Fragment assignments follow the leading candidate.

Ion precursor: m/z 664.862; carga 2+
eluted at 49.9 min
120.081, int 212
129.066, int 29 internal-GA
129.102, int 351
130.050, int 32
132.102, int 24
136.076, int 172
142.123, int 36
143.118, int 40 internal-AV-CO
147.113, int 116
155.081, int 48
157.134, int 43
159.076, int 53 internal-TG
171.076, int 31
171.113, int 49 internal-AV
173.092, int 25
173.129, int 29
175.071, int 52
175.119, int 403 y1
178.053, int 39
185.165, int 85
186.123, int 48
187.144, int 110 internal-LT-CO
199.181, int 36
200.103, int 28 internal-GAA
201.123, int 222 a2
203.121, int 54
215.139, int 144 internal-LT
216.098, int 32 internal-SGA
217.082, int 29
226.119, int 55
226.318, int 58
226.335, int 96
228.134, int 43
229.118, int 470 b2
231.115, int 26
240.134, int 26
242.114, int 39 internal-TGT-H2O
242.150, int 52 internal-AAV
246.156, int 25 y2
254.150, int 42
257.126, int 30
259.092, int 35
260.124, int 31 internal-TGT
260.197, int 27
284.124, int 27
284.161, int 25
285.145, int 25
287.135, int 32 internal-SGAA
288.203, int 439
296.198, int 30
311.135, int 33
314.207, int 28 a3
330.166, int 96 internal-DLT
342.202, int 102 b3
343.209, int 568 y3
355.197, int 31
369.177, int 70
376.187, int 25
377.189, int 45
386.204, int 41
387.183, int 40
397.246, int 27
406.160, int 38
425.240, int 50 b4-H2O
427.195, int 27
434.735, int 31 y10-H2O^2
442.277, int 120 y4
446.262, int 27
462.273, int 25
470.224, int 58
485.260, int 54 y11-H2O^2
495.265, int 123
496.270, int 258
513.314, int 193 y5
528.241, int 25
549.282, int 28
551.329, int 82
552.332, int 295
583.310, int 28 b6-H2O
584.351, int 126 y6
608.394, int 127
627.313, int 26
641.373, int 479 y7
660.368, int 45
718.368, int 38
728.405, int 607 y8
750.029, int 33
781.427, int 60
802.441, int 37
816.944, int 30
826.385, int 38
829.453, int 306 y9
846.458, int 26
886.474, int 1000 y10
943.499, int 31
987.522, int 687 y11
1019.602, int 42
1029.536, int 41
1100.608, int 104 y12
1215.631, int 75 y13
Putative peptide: LDLTGTSGAAVPAR, secure
Formula: C56H97N17O20; Calculated mass: 1327.7096 Da; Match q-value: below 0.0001; Source protein: Heat shock 70 kDa protein 12A (Hspa12a, A0A8I6A691); Protein's organism: Rattus norvegicus; Observed mass: 1327.709 Da; Stretches of unproven order: none

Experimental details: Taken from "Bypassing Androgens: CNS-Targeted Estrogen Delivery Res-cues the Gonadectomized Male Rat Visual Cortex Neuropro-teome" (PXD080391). The biological material was derived from Rattus norvegicus. Digestion was done with trypsin. Measurements were performed with Orbitrap Exploris 480 as the instrument.